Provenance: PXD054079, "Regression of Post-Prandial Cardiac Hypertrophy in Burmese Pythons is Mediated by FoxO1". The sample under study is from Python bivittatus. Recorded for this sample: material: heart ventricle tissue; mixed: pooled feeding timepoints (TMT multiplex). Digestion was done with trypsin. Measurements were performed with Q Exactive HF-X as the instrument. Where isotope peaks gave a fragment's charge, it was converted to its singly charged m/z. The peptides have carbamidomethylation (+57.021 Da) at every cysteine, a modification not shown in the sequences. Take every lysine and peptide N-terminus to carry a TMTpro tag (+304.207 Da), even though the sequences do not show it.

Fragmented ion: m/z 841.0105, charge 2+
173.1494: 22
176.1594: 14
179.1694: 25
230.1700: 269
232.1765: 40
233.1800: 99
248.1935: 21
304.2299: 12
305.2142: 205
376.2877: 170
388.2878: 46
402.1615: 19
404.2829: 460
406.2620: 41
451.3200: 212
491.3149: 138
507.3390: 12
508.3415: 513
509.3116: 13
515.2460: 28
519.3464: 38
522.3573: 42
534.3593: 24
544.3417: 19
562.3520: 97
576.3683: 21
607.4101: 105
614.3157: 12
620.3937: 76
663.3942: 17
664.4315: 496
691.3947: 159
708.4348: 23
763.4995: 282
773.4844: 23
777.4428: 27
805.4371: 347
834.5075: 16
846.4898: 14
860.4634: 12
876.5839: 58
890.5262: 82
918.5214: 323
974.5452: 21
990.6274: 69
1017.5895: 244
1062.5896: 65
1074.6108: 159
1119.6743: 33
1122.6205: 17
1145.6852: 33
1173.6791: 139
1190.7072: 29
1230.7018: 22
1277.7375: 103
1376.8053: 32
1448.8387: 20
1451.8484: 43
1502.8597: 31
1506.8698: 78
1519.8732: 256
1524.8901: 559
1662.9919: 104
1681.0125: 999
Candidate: VSAENIVGVGK - secure, 99%
PTMs: only the fixed ones
Molecular formula: C62[13C]14H131N15[15N]4O22
Monoisotopic mass: 1680.0067 Da
Mass error: -0.2 ppm
Intensity explained: 72%
Bond coverage: 10 of 10
Protein: Titin (TTN, A0A9F5I8Y1)
Protein positions: 22791-22801
Species: Python bivittatus
Observed mass: 1680.006 Da
Ion assignments: 451.3200 y(1)+ | 508.3415 y(2)+ | 607.4101 y(3)+ | 664.4315 y(4)+ | 763.4995 y(5)+ | 876.5839 y(6)+ | 990.6274 y(7)+ | 1119.6743 y(8)+ | 1190.7072 y(9)+ | 1277.7375 y(10)+ | 404.2829 b(1)+ | 491.3149 b(2)+ | 562.3520 b(3)+ | 691.3947 b(4)+ | 805.4371 b(5)+ | 918.5214 b(6)+ | 1017.5895 b(7)+ | 1074.6108 b(8)+ | 1173.6791 b(9)+ | 1230.7018 b(10)+ | 544.3417 b(3)-H2O+ | 376.2877 a(1)+ | 534.3593 a(3)+ | 777.4428 a(5)+ | 890.5262 a(6)+ | 1145.6852 a(9)+ | 1681.0125 p+ | 402.1615 internal SAEN | 305.2142 cleaved tag